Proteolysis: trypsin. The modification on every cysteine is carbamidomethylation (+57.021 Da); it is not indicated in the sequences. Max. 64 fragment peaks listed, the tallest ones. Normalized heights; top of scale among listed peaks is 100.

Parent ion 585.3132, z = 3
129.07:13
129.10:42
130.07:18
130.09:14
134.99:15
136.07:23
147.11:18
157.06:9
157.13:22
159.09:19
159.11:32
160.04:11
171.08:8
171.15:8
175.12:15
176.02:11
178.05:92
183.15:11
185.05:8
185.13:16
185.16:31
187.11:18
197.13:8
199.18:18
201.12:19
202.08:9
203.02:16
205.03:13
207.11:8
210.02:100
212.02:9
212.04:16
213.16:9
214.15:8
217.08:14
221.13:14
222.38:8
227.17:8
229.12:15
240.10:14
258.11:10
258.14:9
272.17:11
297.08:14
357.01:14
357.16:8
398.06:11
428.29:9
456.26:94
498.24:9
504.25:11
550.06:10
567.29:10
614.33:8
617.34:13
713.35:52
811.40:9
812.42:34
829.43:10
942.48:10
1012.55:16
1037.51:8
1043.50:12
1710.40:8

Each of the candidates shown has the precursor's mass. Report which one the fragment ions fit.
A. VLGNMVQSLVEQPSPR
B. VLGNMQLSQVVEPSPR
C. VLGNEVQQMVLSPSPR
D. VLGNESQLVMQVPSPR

Choose A, VLGNMVQSLVEQPSPR.

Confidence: near certain, 99%
Interpreted peaks: 456.26 y4 | 713.35 y6 | 812.42 y7 | 185.16 a2 | 1012.55 y9 | 175.12 y1 | 272.17 y2 | 829.43 b8 | 567.29 y5-NH3 | 811.40 b8-H2O | 213.16 b2 | 498.24 b5-NH3 | 614.33 b6